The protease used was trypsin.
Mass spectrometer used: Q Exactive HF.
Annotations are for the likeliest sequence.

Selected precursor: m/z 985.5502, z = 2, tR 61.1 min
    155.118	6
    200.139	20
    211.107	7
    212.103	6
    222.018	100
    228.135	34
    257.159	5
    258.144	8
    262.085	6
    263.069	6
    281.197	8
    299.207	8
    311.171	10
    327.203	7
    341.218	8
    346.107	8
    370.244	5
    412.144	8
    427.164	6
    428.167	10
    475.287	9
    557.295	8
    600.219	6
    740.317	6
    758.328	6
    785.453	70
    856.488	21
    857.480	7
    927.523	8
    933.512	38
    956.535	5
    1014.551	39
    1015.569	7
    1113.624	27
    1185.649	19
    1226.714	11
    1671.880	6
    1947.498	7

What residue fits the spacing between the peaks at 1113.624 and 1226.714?
Observed 113.090, residue mass 113.084, matched to leucine or isoleucine (L/I).

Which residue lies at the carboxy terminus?
The residue is lysine (K).

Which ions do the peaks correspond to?
475.287 y4 | 785.453 y7 +PNV | 856.488 y8 +A | 927.523 y9 +A | 1014.551 y10 +S | 1113.624 y11 +V | 1226.714 y12 +I | 1671.880 y17 | 200.139 b2 +AK | 299.207 b3 +V | 370.244 b4 +A | 857.480 b9 | 956.535 b10 +V | 1185.649 b13 +SAA | 257.159 y2-H2O | 258.144 y2-NH3 | 281.197 b3-H2O | 212.103 int. PN | 311.171 int. PNV

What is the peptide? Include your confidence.
AKVATGTDIVSAAPNVSLQK (99%)

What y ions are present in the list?
y4, y7, y8, y9, y10, y11, y12 and y17.

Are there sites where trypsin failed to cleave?
The sequence shows 1: after K2.

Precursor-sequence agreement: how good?
Taking 985.5495 as the calculated m/z, the error equals +0.7 ppm.